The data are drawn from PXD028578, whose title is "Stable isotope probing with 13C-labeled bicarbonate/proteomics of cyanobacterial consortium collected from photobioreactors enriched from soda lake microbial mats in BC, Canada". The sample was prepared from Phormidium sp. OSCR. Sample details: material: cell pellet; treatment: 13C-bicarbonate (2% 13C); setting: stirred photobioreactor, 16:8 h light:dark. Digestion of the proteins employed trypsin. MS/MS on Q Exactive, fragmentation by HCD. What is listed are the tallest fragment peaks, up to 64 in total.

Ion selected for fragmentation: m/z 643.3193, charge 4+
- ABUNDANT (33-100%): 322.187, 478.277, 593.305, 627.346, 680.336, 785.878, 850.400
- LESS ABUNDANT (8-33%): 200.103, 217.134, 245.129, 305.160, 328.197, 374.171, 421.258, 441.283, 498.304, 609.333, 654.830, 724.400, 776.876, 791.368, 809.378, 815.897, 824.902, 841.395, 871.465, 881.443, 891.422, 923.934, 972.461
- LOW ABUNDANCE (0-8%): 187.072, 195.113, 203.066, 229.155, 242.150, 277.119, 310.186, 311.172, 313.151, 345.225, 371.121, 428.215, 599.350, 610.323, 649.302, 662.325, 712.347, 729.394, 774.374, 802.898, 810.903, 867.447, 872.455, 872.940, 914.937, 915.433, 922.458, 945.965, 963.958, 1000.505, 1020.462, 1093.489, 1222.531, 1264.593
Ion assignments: int GE at 187.072 | int AQ at 200.103 | int SD at 203.066 | int PF-CO at 217.134 | int QL at 242.150 | int PF at 245.129 | int FE at 277.119 | y(2)-NH3 at 305.160 | b(3)-H2O at 310.186 | b(3)-NH3 at 311.172 | y(2) at 322.187 | b(3) at 328.197 | int EPF at 374.171 | y(3) at 421.258 | int QLGE at 428.215 | b(4) at 441.283 | y(4) at 478.277 | b(5) at 498.304 | y(5) at 593.305 | a(6) at 599.350 | b(6)-H2O at 609.333 | b(6)-NH3 at 610.323 | b(6) at 627.346 | y(11)^2+ at 654.830 | y(6)-H2O at 662.325 | y(6) at 680.336 | y(12)^2+ at 712.347 | b(7) at 724.400 | b(13)^2+ at 774.374 | y(13)-H2O^2+ at 776.876 | y(13)^2+ at 785.878 | y(7)-H2O at 791.368 | y(7) at 809.378 | b(14)-H2O^2+ at 815.897 | b(14)^2+ at 824.902 | y(14)-H2O^2+ at 841.395 | y(14)^2+ at 850.400 | b(8) at 871.465 | b(15)^2+ at 881.443 | y(15)-H2O^2+ at 914.937 | y(15)-H2O^2+ 13C at 915.433 | y(8) at 922.458 | y(15)^2+ at 923.934 | b(16)^2+ at 945.965 | y(16)^2+ at 972.461 | b(9) at 1000.505
Hits:
* KAQLGEPFEFDRETLESDGVFR, 0.99
Modifications: none; Calculated mass: 2569.2449 Da; Precursor mass error: +1.2 ppm; Bond coverage: 17 of 21; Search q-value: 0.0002; Observed mass: 2569.248 Da; Residues the ladder does not order: K1-Q3, R12-E13, F21-R22